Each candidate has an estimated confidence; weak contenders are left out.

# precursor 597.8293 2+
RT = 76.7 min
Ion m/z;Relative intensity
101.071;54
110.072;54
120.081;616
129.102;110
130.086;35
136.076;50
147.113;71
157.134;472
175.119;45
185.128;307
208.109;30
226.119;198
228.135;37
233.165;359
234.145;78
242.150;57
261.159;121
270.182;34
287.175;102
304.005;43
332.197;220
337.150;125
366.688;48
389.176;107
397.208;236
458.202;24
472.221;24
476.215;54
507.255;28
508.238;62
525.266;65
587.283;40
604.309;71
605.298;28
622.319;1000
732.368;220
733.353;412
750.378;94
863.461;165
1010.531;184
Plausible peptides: {"ALFIQPQYSK": 0.99}
Modified residues: none | Precursor mass error: -0.3 ppm | Explained intensity: 89% | Backbone bonds with an ion: 8 of 9 | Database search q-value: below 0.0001 | Organism: Helicobacter cinaedi | Precursor neutral mass: 1193.644 Da | Order not fixed by the main ion series: A1-L2
Annotated peaks: y1 = 147.113, y2 = 234.145, y3 = 397.208, y4 = 525.266, y5 = 622.319, y6 = 750.378, y7 = 863.461, y8 = 1010.531, b2 = 185.128, b3 = 332.197, y1-H2O = 129.102, y1-NH3 = 130.086, y4-H2O = 507.255, y4-NH3 = 508.238, y5-H2O = 604.309, y5-NH3 = 605.298, y6-H2O = 732.368, y6-NH3 = 733.353, y6-H2O^2+ = 366.688, a2 = 157.134, internal QP = 226.119, internal LF-CO = 233.165, internal IQ = 242.150, internal LF = 261.159, internal PQYS = 476.215, imm(Q) = 101.071, imm(F) = 120.081, imm(Y) = 136.076

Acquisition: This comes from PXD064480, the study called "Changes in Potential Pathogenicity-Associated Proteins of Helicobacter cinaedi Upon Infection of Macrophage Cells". The specimen is from Helicobacter cinaedi CCUG 18818 = ATCC BAA-847. enzyme=trypsin. The peptides were measured on Q Exactive HF.